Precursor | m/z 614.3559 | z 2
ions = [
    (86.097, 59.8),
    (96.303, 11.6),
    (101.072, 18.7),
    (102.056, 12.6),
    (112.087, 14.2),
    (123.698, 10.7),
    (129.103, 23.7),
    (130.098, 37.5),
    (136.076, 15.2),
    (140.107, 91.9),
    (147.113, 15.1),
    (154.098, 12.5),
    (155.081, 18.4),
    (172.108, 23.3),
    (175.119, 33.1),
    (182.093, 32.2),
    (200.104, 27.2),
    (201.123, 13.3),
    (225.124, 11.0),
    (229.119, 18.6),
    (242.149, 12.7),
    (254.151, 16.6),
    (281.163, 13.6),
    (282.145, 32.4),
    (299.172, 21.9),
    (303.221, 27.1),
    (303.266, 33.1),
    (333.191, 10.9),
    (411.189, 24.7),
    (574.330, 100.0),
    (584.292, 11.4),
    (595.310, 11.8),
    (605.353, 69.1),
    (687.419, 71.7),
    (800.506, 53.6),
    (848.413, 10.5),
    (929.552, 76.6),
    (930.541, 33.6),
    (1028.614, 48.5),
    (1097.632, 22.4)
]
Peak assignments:
175.119 y1
333.191 y3
574.330 y5
687.419 y6
800.506 y7
929.552 y8
1028.614 y9
200.104 b2
299.172 b3
182.093 b2-H2O
281.163 b3-H2O
282.145 b3-NH3
411.189 b4-NH3
101.072 a1
172.108 a2
605.353 prec-H2O^2
201.123 internal-VE-CO
229.119 internal-VE
242.149 internal-GK(+56.03)
86.097 immonium L/I
102.056 immonium E
112.087 immonium R-NH3
Likeliest peptide: QAVELLGK(+56.03)ASR (prob. 90%)
Chemical formula: C53H94N16O17; Theoretical neutral mass: 1226.6983 Da; Precursor mass error: -0.8 ppm; Intensity explained: 66%; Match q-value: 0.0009; Protein: Gamma-soluble NSF attachment protein (NAPG, Q99747); Position in protein: 152-162; Species: Homo sapiens; Order not shown by the fragments: Q1-A2, G7-K8, A9-S10

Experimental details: Source species: Homo sapiens. The sample: run type: blank. The proteins underwent trypsin digestion. Run on Q Exactive HF, fragmented with HCD.